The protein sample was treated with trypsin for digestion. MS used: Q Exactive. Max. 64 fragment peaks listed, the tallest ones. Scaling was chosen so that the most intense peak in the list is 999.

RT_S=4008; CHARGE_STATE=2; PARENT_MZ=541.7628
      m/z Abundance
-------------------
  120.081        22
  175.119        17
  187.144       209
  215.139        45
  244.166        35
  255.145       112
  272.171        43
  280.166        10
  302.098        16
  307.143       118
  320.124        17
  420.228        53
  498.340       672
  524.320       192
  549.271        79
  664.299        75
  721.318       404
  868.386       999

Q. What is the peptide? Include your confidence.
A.
1. TLFGDELC(cam)K [very strong, 99%]

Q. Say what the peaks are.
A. 868.39 y7 | 721.32 y6 | 187.14 a2 | 307.14 y2 | 549.27 y4 | 664.30 y5 | 420.23 y3 | 215.14 b2 | 120.08 immonium F | 320.12 int(FGD) | 302.10 int(GDE)

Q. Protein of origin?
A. Albumin (ALB, P02769, Bos taurus), residues 92 to 100.

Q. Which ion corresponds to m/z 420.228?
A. The ion observed at m/z 420.228 is y3. It represents the last 3 residues (LCK), charge 1+.